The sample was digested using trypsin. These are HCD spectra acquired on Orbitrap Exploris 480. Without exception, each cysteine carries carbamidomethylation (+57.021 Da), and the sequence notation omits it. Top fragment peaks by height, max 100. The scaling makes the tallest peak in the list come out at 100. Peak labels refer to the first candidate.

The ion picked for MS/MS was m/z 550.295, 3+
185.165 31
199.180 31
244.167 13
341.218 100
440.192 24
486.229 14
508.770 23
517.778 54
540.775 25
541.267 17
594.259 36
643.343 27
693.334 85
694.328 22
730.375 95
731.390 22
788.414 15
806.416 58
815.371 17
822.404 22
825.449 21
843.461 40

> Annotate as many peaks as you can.
y2 at 244.167; y3 at 341.218; b5 at 440.192; b7 at 594.259; y6 at 643.343; b8 at 693.334; y7 at 730.375; b9-H2O at 788.414; b9 at 806.416; y8-H2O at 825.449; y8 at 843.461

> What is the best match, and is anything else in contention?
  GHGSTPGVLISSTNPPK (99%)